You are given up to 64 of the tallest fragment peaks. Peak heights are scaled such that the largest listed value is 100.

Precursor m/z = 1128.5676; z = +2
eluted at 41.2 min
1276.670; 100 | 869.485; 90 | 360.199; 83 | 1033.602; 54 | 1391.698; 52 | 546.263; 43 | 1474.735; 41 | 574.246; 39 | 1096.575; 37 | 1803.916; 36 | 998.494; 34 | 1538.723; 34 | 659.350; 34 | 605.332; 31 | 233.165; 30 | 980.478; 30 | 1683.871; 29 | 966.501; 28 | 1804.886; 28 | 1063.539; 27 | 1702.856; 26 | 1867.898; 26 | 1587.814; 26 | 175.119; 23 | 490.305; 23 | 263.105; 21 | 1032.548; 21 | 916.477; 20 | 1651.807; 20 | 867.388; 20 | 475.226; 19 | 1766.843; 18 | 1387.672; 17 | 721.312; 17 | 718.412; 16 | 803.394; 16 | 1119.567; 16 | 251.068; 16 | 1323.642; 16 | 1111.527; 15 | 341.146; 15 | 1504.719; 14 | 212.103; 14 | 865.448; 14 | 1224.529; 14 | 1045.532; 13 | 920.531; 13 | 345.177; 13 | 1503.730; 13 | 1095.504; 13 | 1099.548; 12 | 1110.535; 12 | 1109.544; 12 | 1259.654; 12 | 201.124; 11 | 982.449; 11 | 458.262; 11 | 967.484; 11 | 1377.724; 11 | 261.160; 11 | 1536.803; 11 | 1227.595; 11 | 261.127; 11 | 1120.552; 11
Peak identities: 175.119 = y1, 360.199 = y3, 475.226 = y4, 546.263 = y5, 659.350 = y6, 869.485 = y8, 1032.548 = y9, 1276.670 = y11, 1391.698 = y12, 1538.723 = y13, 1651.807 = y14, 1766.843 = y15, 1867.898 = y16, 998.494 = y17++, 261.160 = b2, 490.305 = b4, 605.332 = b5, 718.412 = b6, 865.448 = b7, 980.478 = b8, 1387.672 = b11, 1259.654 = y11-NH3, 1474.735 = y13-CH4SO, 1587.814 = y14-CH4SO, 1702.856 = y15-CH4SO, 966.501 = y17-CH4SO++, 916.477 = b8-CH4SO, 1109.544 = b9-H2O, 233.165 = a2, 1096.575 = p-CH4SO++, 1119.567 = p-H2O++, 261.127 = int LM(ox), 263.105 = int DF, 345.177 = int KTD, 458.262 = int IKTD
Leading candidate: FIKTDLM(ox)DFPYPIIADQGR
Conf.: 0.99
Calculated monoisotopic mass: 2255.1296 Da | Precursor mass error: -4.0 ppm | Cleavages seen: 14 of 18 | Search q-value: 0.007 | Observed mass: 2255.121 Da | Residues whose order the peaks leave open: F1-I2, F9-P10, P12-I13, Q17-G18

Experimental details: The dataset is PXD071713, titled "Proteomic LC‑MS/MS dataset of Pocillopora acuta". The biological source of the sample is Pocillopora acuta. Conditions of this sample: material: whole larvae (pool of 10); time: planula larva. The proteins were cleaved with trypsin. Spectra were recorded on Q Exactive HF using HCD fragmentation.